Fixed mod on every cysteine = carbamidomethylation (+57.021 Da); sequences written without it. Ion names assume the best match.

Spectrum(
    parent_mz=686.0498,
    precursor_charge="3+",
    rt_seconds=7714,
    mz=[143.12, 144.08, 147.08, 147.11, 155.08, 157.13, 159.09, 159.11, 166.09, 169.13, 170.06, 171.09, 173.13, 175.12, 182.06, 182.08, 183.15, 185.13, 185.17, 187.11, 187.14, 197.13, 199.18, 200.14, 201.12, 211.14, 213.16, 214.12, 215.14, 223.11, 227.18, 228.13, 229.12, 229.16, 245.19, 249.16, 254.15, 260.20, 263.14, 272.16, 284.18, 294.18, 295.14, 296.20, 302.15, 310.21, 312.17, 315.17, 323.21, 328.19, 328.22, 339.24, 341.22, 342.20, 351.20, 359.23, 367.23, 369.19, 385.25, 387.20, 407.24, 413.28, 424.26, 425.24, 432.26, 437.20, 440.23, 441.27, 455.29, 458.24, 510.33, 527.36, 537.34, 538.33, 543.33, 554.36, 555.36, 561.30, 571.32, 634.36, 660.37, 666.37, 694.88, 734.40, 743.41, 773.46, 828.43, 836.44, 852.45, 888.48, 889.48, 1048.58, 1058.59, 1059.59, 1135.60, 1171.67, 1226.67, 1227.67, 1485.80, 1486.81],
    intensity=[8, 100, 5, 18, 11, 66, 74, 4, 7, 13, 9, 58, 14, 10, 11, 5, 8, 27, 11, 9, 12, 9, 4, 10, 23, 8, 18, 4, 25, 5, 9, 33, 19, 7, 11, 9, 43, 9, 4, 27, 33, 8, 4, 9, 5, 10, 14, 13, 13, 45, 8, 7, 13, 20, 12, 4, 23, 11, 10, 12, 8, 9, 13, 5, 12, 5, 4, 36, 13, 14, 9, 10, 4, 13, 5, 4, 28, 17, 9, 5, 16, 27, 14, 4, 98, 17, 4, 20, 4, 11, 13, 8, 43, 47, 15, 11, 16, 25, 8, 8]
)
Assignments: y1 +K = 147.11 | y2 +L = 260.20 | y5 +KDM = 634.36 | y9 = 1048.58 | y10 +S = 1135.60 | y12++ +PV = 666.37 | y13++ +G = 694.88 | y14 +P = 1485.80 | y14++ = 743.41 | y15++ +W = 836.44 | b2 +AI = 185.13 | b3 +S = 272.16 | b4 +L = 385.25 | b5 +W = 571.32 | y14-H2O++ = 734.40 | b3-H2O = 254.15 | b4-H2O = 367.23 | a2 = 157.13 | a5 = 543.33 | internal PGPV = 351.20 | internal SLW-H2O = 369.19 | internal SLW = 387.20 | Imm-W = 159.09 | y14 M+1 = 1486.81
Candidate: AISLWPGPVSTEAIKDMLK (99%)
Error: +9.8 ppm | Matched intensity: 33% | Cleavages seen: 11 of 18 | Protein's organism: Nematostella vectensis | Observed mass: 2055.128 Da

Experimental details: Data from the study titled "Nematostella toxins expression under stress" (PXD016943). Organism of origin: Nematostella vectensis. The sample: material: whole polyps (3 females pooled); strain: North Carolina population; treatment: control (20 °C, normal conditions). Digestion was done with trypsin. Mass spectrometer Q Exactive, fragmentation HCD.